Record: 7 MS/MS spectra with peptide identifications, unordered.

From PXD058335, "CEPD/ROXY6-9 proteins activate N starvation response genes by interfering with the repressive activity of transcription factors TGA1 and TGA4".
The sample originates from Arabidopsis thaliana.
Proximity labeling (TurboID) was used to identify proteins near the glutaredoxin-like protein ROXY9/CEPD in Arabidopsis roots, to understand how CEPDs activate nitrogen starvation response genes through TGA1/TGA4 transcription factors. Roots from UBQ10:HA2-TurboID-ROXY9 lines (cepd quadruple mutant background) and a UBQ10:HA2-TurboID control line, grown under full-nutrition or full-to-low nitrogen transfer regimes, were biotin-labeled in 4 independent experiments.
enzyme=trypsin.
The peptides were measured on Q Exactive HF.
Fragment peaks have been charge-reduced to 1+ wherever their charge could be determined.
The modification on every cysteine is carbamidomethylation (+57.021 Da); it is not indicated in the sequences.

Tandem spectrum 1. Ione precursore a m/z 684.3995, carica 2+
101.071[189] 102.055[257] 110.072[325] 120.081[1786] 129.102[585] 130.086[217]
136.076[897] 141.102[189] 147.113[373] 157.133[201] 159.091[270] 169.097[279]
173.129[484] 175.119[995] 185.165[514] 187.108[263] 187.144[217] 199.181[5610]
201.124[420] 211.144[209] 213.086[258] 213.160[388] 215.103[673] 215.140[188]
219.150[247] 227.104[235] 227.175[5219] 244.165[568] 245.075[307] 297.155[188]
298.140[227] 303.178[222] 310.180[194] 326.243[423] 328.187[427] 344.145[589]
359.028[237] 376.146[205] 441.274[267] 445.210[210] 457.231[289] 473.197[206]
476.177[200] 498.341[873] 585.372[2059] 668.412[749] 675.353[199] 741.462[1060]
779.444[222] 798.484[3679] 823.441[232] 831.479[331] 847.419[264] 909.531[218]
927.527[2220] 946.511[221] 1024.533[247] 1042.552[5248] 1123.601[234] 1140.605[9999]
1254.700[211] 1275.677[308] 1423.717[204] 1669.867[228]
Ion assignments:
175.119 → y1
498.341 → y4
585.372 → y5
741.462 → y7
798.484 → y8
927.527 → y9
1042.552 → y10
1254.700 → y12
227.175 → b2
326.243 → b3
441.274 → b4
1123.601 → y11-H2O
199.181 → a2
169.097 → int(VS-H2O)
185.165 → int(IV-CO)
187.108 → int(VS)
211.144 → int(PL)
213.160 → int(IV)
215.103 → int(VD)
245.075 → int(DE)
328.187 → int(IVD)
344.145 → int(VDE)
457.231 → int(IVDE)
102.055 → imm(E)
Interpretation: IIVDEGGVSPLLR - confident

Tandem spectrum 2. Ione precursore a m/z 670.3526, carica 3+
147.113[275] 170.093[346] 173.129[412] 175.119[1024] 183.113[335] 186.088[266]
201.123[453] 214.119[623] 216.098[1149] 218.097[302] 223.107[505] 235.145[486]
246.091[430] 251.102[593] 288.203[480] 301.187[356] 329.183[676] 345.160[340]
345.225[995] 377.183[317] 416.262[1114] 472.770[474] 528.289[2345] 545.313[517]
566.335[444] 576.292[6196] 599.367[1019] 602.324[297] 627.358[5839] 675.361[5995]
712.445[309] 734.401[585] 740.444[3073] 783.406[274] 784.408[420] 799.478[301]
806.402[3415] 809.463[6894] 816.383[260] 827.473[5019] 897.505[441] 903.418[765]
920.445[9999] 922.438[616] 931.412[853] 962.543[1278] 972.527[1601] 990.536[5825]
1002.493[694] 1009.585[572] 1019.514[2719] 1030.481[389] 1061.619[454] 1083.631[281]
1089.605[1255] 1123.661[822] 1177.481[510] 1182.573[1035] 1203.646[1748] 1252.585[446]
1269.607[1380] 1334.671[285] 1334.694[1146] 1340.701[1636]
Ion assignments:
175.119 → y1
288.203 → y2
345.225 → y3
416.262 → y4
576.292 → y5
675.361 → y6
806.402 → y7
920.445 → y8
1019.514 → y9
1182.573 → y10
1269.607 → y11
528.289 → b5
627.358 → b6
740.444 → b7
827.473 → b8
990.536 → b9
1089.605 → b10
1203.646 → b11
602.324 → b11++
1334.694 → b12
903.418 → y8-NH3
1002.493 → y9-NH3
1252.585 → y11-NH3
809.463 → b8-H2O
972.527 → b9-H2O
599.367 → a6
712.445 → a7
799.478 → a8
962.543 → a9
173.129 → int(LS-CO)
183.113 → int(LS-H2O)
201.123 → int(LS)
214.119 → int(NV)
218.097 → int(NM-CO)
223.107 → int(SY-CO)
246.091 → int(NM)
251.102 → int(SY)
345.160 → int(VNM)
377.183 → int(YVN)
Interpretation: RIGSNVLSYVNMVCAGLR - confident

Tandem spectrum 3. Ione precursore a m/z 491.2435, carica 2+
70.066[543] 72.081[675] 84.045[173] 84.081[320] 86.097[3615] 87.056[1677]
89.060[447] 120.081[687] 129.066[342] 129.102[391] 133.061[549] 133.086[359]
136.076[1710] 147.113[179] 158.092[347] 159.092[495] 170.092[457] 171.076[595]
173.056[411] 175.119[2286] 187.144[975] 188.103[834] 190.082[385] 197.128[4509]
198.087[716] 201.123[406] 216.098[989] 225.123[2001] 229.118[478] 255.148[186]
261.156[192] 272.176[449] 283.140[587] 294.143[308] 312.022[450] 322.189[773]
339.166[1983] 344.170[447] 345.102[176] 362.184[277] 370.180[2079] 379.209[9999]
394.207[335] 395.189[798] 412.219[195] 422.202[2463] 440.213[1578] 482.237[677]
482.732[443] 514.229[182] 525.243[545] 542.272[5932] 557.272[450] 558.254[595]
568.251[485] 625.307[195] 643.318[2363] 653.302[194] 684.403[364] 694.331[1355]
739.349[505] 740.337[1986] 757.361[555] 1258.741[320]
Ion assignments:
175.119 → y1
322.189 → y2
379.209 → y3
542.272 → y4
643.318 → y5
757.361 → y6
225.123 → b2
339.166 → b3
440.213 → b4
158.092 → y1-NH3
362.184 → y3-NH3
525.243 → y4-NH3
625.307 → y5-H2O
739.349 → y6-H2O
740.337 → y6-NH3
370.180 → y6-H2O++
422.202 → b4-H2O
84.045 → a1
197.128 → a2
412.219 → a4
482.237 → prec-H2O++
482.732 → prec-NH3++
188.103 → int(NT-CO)
198.087 → int(NT-H2O)
216.098 → int(NT)
86.097 → imm(L/I)
87.056 → imm(N)
120.081 → imm(F)
136.076 → imm(Y)
Interpretation: [Gln->pyro-Glu]-QLNTYGFR - confident

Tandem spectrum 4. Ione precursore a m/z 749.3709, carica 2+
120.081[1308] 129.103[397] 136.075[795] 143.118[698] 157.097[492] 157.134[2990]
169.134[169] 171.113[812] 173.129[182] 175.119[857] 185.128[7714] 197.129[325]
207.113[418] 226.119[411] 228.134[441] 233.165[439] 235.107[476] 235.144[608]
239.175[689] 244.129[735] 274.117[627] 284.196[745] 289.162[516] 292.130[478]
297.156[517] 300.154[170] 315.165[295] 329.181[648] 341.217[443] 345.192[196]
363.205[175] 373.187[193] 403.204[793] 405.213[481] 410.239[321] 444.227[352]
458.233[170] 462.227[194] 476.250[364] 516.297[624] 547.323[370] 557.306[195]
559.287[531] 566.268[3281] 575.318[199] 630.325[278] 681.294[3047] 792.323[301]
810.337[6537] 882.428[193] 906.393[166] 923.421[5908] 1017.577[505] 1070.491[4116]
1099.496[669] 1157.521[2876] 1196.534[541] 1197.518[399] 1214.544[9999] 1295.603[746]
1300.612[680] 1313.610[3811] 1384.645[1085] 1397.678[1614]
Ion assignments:
175.119 → y1
289.162 → y2
403.204 → y3
566.268 → y4
681.294 → y5
810.337 → y6
923.421 → y7
1070.491 → y8
1157.521 → y9
1214.544 → y10
1313.610 → y11
1384.645 → y12
185.128 → b2
284.196 → b3
341.217 → b4
575.318 → b6
792.323 → y6-H2O
906.393 → y7-NH3
1196.534 → y10-H2O
1197.518 → y10-NH3
1295.603 → y11-H2O
410.239 → b5-H2O
557.306 → b6-H2O
157.134 → a2
547.323 → a6
129.103 → int(VG-CO)
143.118 → int(AV-CO)
157.097 → int(VG)
171.113 → int(AV)
207.113 → int(SF-CO)
226.119 → int(VGS-H2O)
228.134 → int(AVG)
235.107 → int(SF)
244.129 → int(VGS)
274.117 → int(GSF-H2O)
292.130 → int(GSF)
315.165 → int(AVGS)
405.213 → int(GSFL)
120.081 → imm(F)
136.075 → imm(Y)
Interpretation: IAVGSFLEDYNNR - confident

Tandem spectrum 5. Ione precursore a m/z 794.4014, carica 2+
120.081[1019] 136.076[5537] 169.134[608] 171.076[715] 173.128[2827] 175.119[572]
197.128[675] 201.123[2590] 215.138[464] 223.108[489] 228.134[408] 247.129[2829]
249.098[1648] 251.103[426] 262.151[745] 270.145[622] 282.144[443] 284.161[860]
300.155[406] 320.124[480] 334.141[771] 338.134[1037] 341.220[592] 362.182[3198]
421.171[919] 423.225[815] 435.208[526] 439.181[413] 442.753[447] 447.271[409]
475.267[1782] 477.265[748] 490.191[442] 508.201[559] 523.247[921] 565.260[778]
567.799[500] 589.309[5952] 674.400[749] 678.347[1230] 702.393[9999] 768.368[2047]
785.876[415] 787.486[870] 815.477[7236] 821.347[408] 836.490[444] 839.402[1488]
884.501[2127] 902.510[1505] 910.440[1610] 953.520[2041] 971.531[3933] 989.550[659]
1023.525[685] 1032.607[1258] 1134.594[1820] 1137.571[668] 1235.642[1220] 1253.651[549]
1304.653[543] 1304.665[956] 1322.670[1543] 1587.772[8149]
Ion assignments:
175.119 → y1
262.151 → y2
768.368 → y6
839.402 → y7
910.440 → y8
1023.525 → y9
1137.571 → y10
338.134 → b3
565.260 → b5
678.347 → b6
320.124 → b3-H2O
785.876 → prec-NH3++
1587.772 → prec
120.081 → imm(F)
Interpretation: [Gln->pyro-Glu]-QPEINLAAPFFDSR - probable

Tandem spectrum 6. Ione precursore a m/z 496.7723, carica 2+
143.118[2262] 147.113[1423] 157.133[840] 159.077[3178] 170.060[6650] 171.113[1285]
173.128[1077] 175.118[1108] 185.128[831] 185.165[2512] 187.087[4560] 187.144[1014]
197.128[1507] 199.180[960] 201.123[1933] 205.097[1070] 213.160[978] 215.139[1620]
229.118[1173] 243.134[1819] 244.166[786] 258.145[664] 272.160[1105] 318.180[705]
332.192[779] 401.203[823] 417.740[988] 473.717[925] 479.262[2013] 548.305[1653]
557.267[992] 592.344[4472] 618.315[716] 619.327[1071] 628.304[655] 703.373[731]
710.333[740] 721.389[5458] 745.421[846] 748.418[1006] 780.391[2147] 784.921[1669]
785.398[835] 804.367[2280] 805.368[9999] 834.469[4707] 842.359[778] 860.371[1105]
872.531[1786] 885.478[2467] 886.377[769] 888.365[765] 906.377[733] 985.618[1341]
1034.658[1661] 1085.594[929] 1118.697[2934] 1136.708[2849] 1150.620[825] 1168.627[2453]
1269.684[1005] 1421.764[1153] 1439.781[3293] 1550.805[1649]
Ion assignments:
147.113 → y1
332.192 → y3
479.262 → y4
592.344 → y5
721.389 → y6
834.469 → y7
417.740 → y7++
159.077 → b2
272.160 → b3
401.203 → b4
201.123 → y2-NH3
703.373 → y6-H2O
244.166 → a3
Interpretation: SALELFNAK - confident

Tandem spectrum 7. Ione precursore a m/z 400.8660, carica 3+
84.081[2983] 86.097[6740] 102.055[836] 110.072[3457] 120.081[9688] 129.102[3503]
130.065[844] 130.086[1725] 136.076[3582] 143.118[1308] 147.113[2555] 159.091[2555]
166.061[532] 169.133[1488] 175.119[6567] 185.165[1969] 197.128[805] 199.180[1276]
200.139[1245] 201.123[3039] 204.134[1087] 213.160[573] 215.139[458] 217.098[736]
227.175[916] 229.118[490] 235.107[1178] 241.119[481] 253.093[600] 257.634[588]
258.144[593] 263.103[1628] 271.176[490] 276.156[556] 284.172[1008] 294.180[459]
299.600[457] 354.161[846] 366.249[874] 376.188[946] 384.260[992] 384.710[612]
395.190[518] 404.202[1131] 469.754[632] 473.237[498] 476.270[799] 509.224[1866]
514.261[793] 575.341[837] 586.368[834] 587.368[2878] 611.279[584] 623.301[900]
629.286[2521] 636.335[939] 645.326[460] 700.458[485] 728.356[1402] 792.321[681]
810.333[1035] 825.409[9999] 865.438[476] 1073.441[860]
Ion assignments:
147.113 → y1
284.172 → y2
514.261 → y4
257.634 → y4++
629.286 → y5
728.356 → y6
825.409 → y7
469.754 → y8++
263.103 → b2
376.188 → b3
473.237 → b4
129.102 → y1-H2O
130.086 → y1-NH3
611.279 → y5-H2O
404.202 → y7-H2O++
235.107 → a2
395.190 → prec-NH3+++
169.133 → int(PV-CO)
197.128 → int(PV)
201.123 → int(DL-CO)
229.118 → int(DL)
84.081 → imm(K-NH3)
86.097 → imm(L/I)
102.055 → imm(E)
110.072 → imm(H)
120.081 → imm(F)
Interpretation: FDLPVDTEHK - confident